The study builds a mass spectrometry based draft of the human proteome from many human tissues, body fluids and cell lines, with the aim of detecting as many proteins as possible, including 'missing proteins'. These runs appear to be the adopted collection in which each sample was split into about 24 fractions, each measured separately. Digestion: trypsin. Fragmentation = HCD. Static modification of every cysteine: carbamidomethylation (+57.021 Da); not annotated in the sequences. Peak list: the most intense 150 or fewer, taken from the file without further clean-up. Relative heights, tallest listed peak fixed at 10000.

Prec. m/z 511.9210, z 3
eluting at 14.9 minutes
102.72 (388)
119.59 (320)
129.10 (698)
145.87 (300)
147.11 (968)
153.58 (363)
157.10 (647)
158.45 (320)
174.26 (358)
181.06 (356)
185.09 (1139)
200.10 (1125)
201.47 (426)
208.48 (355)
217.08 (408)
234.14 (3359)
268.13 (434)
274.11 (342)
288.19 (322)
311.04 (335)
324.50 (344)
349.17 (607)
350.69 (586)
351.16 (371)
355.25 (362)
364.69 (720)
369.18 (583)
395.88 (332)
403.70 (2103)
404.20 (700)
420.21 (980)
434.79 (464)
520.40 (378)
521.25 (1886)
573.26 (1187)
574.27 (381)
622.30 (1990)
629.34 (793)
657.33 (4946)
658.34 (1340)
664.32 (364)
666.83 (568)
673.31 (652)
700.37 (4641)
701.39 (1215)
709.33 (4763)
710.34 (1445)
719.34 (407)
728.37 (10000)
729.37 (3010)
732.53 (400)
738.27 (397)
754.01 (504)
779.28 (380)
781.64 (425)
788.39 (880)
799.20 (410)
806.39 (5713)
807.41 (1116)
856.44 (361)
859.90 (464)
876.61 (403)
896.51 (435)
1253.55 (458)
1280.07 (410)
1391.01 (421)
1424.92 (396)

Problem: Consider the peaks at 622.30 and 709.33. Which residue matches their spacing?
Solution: Gap of 87.03 observed, consistent with residue mass 87.03 for serine (S).

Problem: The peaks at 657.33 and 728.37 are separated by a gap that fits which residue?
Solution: Gap 71.04: alanine (A), residue mass 71.04.

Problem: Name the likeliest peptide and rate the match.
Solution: PGRSTTGAPSTTADSK
Certainty: almost certain, 99%

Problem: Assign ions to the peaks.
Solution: 129.10 y1-H2O, 147.11 y1, 157.10 int(PS-CO), 185.09 int(PS), 234.14 y2, 274.11 int(ADS), 349.17 y3, 364.69 b8 2+, 403.70 y8 2+, 404.20 y8 2+ 13C, 420.21 y4, 521.25 y5, 622.30 y6, 657.33 b7, 700.37 a8, 709.33 y7, 710.34 y7 13C, 728.37 b8, 729.37 b8 13C, 788.39 y8-H2O, 806.39 y8, 807.41 b9-H2O